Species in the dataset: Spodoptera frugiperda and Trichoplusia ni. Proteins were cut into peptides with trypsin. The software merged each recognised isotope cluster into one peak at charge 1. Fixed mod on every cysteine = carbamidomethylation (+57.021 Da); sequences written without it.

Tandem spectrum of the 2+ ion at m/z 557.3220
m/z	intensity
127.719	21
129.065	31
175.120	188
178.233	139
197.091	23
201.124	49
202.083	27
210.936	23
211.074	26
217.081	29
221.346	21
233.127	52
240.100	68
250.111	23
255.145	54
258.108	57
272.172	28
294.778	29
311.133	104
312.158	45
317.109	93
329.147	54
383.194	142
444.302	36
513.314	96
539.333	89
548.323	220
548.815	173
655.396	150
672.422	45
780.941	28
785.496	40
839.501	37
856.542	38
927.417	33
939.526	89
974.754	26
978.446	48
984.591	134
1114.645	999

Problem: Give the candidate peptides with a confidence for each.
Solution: EQAIVELRR
Reliability: secure

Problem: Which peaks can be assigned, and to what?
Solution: 175.120 [y1+], 444.302 [y3+], 672.422 [y5+], 785.496 [y6+], 856.542 [y7+], 984.591 [y8+], 258.108 [b2+], 329.147 [b3+], 939.526 [b8+], 655.396 [y5-NH3+], 839.501 [y7-NH3+], 240.100 [b2-H2O+], 311.133 [b3-H2O+], 548.323 [prec-H2O++], 548.815 [prec-NH3++]

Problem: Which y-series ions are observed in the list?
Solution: y1, y3, y5, y6, y7 and y8.